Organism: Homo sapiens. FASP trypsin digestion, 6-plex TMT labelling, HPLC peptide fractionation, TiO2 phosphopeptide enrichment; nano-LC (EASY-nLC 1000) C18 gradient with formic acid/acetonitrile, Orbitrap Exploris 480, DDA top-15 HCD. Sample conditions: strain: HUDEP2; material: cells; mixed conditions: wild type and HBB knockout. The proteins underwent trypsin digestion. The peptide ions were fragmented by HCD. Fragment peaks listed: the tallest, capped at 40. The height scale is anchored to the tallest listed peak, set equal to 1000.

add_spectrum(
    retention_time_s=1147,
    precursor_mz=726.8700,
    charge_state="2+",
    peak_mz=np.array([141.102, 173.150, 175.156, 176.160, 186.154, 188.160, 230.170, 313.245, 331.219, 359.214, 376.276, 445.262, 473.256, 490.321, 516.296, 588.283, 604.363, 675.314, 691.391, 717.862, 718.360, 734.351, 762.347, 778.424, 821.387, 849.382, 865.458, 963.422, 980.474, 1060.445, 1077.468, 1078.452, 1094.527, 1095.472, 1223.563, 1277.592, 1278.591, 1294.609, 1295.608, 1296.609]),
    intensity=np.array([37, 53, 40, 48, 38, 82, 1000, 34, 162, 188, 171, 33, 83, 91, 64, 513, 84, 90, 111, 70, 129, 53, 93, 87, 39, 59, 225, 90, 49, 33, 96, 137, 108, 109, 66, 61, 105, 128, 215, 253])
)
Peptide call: [TMT6plex]-ENDSSSNNK[TMT6plex] (99%)
Precursor error: -0.2 ppm
Explained intensity: 70%
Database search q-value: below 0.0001
Organism: Homo sapiens
Ions assigned:
- y1, 376.276
- y2, 490.321
- y3, 604.363
- y4, 691.391
- y5, 778.424
- y6, 865.458
- y8, 1094.527
- b1, 359.214
- b2, 473.256
- b3, 588.283
- b4, 675.314
- b5, 762.347
- b6, 849.382
- b7, 963.422
- b8, 1077.468
- b8-NH3, 1060.445
- a1, 331.219
- a2, 445.262
- a5, 734.351
- a6, 821.387
- precursor-H2O++, 717.862
- precursor-NH3++, 718.360
- intact tag, 230.170